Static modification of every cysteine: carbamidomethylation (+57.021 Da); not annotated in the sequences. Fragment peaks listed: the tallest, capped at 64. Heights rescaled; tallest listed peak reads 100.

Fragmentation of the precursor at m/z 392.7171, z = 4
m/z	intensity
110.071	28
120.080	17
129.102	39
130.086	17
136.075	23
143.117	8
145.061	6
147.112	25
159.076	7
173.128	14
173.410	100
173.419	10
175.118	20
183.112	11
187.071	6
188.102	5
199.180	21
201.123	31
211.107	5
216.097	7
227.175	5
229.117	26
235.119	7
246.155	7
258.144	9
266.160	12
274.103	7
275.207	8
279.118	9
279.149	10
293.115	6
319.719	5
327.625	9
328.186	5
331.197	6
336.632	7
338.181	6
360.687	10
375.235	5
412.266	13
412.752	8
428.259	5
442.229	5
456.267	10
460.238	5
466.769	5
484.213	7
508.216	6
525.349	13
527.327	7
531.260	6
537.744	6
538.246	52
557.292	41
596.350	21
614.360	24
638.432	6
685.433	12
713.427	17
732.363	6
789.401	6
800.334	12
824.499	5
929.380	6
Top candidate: VEVNTNSGEIIHKK - 0.99
Modified residues: none
Chemical formula: C67H114N20O23
Monoisotopic mass: 1566.8366 Da
Mass error: +1.7 ppm
Bond coverage: 10 of 13
Neutral mass: 1566.839 Da
Peak annotations:
Imm-H 110.071
y1-H2O 129.102
y1-NH3 130.086
y1 147.112
a2 201.123
b2-H2O 211.107
b2 229.117
internal SGE 274.103
y2 275.207
y5++ 319.719
b3 328.186
y6-H2O++ 375.235
y3 412.266
y7++ 412.752
b4 442.229
y8++ 456.267
y4 525.349
y5 638.432
y7 824.499

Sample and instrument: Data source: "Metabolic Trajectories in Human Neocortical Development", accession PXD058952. The sample comes from Homo sapiens. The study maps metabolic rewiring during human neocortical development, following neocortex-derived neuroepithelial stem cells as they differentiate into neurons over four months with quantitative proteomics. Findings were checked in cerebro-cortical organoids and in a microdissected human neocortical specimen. Proteins were subjected to digestion with trypsin. Precursors were fragmented using HCD; instrument: Orbitrap Fusion.